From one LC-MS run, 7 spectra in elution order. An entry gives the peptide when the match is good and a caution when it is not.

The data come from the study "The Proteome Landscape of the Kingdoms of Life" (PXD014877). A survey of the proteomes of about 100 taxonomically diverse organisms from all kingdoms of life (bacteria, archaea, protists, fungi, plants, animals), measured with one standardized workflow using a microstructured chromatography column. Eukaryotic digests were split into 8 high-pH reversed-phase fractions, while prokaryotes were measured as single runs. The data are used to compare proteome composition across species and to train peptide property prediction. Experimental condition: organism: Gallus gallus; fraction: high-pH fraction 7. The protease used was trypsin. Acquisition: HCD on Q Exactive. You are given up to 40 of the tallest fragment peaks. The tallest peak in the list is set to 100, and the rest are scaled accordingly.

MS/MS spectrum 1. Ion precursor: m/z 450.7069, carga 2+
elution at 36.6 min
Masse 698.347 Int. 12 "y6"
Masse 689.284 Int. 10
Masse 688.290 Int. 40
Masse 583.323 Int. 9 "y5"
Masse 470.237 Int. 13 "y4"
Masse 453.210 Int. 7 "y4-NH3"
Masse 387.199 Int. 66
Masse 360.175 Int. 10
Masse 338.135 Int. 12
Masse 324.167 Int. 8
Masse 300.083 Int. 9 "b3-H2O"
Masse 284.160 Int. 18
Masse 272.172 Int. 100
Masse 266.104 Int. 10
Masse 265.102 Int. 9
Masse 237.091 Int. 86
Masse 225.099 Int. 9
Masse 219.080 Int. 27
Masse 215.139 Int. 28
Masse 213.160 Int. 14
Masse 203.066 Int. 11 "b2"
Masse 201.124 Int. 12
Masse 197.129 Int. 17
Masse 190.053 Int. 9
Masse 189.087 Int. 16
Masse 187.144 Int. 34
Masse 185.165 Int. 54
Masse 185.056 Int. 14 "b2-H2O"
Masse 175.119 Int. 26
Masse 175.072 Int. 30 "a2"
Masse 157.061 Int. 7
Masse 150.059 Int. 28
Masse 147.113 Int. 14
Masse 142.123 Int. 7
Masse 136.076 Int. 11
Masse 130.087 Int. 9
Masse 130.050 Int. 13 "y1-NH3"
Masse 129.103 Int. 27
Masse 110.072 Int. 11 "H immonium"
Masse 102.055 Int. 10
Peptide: DSDLSHVQ (confidence 0.80)

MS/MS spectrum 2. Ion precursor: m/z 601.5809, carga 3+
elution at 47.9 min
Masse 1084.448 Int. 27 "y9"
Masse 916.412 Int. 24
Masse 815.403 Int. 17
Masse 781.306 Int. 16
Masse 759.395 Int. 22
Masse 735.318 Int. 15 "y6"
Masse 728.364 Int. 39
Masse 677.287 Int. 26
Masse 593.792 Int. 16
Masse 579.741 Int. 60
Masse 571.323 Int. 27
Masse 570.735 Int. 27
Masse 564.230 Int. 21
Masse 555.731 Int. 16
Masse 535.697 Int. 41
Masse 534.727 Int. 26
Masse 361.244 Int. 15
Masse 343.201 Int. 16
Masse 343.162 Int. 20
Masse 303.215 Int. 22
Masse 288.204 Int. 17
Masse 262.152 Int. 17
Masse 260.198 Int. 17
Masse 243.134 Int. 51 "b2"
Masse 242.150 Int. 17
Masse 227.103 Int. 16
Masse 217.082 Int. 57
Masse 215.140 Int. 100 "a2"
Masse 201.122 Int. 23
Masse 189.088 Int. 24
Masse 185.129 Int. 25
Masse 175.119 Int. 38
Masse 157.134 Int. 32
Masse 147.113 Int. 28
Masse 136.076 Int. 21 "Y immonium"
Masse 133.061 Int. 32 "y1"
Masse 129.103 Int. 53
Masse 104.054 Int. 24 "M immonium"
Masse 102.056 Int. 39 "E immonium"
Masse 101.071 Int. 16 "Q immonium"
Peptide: LESEMEDAYHEHQAN (confidence 0.80)

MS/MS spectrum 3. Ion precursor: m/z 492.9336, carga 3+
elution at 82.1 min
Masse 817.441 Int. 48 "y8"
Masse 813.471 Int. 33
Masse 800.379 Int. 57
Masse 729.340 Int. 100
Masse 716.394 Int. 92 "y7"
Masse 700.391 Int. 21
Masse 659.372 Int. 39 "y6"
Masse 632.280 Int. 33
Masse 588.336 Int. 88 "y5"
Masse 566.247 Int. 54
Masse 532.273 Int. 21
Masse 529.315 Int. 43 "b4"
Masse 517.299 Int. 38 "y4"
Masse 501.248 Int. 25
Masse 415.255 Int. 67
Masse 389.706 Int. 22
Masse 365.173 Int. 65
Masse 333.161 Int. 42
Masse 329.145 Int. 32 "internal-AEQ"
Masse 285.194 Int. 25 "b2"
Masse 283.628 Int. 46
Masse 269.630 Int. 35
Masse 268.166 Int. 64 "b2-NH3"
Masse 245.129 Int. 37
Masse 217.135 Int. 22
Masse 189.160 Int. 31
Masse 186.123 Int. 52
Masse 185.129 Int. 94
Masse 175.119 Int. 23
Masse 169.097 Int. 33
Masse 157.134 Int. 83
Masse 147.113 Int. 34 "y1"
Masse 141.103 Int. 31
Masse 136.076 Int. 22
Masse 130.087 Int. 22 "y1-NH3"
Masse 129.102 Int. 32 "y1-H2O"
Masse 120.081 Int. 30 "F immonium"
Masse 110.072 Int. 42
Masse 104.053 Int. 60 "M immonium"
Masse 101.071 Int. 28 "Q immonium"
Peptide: VK(cam)PFMTGAAEQIK (confidence 0.65); else (cam)-VKPFMTGAAEQIK (confidence 0.05)
The site of the modification is ambiguous.

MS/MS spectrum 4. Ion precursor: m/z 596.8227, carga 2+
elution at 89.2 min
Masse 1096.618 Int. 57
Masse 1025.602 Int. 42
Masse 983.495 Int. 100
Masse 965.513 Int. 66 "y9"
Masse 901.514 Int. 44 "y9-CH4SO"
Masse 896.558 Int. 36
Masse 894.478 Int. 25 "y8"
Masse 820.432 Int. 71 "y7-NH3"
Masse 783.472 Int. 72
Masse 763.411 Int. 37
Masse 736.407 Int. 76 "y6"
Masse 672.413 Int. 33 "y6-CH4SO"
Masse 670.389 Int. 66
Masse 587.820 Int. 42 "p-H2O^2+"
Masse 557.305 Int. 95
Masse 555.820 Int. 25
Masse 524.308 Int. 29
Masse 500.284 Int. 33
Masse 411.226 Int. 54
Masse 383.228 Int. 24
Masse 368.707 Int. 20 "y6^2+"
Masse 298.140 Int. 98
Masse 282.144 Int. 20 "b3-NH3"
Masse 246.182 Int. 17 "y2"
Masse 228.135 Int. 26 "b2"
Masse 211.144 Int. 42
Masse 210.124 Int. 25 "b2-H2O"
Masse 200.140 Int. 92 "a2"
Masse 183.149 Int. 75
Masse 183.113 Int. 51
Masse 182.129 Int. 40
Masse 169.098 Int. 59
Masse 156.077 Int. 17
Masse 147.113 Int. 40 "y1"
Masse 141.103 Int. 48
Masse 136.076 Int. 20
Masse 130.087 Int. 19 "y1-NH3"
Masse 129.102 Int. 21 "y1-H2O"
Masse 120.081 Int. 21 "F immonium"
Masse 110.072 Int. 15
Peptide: QVAGTPM(ox)FVVK (confidence 0.99)
Precursor mass error: -1.1 ppm | Backbone bonds with an ion: 5 of 10 | Residues whose order the peaks leave open: Q1-V2, G4-T5, P6-V9

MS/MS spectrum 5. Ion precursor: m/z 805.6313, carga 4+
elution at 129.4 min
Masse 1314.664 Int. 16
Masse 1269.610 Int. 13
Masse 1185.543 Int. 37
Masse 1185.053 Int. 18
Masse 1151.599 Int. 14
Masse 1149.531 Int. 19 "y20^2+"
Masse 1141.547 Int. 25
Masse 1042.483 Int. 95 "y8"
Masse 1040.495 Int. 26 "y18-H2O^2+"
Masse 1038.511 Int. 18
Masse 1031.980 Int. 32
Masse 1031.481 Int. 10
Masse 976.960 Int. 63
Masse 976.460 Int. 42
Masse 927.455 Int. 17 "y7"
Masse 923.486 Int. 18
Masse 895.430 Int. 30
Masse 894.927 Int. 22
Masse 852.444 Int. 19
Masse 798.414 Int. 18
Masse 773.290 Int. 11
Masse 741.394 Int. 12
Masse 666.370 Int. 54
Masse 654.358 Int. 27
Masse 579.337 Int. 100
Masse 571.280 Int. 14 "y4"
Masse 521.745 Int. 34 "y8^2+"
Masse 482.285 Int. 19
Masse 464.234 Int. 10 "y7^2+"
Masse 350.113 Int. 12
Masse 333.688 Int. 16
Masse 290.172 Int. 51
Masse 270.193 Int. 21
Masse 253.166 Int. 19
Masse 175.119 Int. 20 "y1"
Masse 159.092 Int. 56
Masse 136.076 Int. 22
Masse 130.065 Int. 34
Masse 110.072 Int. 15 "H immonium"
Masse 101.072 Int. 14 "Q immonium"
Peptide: ATGEADVEFVTHEDAVAAM(ox)SKDKNNMQHR picked at isotope +2 (confidence 0.60)

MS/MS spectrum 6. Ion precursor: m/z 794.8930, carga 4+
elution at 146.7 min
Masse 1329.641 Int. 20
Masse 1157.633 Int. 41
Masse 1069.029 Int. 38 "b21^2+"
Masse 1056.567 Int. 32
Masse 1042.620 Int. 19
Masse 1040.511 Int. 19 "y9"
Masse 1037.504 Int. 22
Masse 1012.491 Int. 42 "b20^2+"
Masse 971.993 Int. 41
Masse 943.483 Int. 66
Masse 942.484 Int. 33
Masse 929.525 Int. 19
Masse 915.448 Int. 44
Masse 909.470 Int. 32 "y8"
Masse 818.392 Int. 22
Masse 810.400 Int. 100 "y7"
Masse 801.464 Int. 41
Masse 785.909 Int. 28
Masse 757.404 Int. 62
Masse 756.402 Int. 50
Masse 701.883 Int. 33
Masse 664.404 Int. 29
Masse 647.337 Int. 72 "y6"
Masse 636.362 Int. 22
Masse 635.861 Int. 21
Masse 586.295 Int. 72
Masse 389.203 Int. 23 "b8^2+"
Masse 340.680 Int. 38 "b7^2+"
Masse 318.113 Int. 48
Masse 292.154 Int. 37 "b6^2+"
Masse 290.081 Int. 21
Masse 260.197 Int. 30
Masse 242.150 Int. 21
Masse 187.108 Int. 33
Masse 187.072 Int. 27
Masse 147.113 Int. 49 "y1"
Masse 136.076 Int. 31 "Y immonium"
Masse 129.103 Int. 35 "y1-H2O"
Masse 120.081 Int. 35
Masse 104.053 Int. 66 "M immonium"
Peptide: GHPPPPPPPPEYGPHADSPVLMVYGLDQSK (confidence 0.90)
Precursor mass error: -0.3 ppm | Backbone bonds with an ion: 9 of 29 | Residues whose order the peaks leave open: G1-P6, P9-V20, G25-S29

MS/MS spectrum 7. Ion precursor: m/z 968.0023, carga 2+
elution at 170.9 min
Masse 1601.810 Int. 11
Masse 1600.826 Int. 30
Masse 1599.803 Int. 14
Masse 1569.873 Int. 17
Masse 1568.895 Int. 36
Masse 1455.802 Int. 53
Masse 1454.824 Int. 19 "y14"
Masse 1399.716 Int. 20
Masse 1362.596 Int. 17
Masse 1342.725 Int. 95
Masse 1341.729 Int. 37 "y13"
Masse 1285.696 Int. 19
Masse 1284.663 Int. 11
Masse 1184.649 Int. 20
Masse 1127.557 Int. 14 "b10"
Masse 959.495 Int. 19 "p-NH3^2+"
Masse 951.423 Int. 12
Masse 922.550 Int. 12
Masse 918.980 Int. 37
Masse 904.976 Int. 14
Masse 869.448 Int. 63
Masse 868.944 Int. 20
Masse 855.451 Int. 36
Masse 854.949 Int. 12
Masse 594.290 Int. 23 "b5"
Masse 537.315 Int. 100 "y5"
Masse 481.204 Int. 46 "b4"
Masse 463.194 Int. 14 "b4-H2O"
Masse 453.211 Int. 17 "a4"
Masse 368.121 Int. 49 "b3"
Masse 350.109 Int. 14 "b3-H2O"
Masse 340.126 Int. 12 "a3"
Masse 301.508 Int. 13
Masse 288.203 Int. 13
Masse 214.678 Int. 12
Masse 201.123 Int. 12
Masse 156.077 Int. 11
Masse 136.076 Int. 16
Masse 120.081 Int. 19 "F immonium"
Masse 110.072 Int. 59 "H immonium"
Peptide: DN(deam)HLLGTFDLTGIPPAPR (confidence 0.85)
Precursor mass error: +0.1 ppm | Backbone bonds with an ion: 5 of 17 | Residues whose order the peaks leave open: D1-H3, G6-L10, T11-I13, P14-R18